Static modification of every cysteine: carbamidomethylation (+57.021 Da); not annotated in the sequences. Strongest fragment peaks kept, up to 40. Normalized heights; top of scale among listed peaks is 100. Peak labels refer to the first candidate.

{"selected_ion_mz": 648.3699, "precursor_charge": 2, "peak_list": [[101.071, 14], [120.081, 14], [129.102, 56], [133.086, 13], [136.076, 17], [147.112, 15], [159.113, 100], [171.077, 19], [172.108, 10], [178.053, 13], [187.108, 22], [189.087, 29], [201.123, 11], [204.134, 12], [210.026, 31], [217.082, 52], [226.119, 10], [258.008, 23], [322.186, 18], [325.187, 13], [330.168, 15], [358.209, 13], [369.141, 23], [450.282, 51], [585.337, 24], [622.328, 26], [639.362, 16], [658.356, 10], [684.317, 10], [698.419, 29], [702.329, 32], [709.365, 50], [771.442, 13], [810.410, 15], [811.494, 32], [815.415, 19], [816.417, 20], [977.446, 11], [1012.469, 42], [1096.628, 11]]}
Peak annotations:
147.112 → y1
358.209 → y4
585.337 → y7
698.419 → y8
811.494 → y9
1096.628 → y12
129.102 → y1-H2O
369.141 → b4-NH3
101.071 → a1
172.108 → a2
639.362 → p-H2O++
Candidates:
- QADAVLLGAVGGPK [90%]

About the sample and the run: The protein sample was treated with trypsin for digestion. The data come from Orbitrap Fusion. These are deconvoluted peaks, so an ion of higher charge, the precursor included, can appear at its 1+ m/z.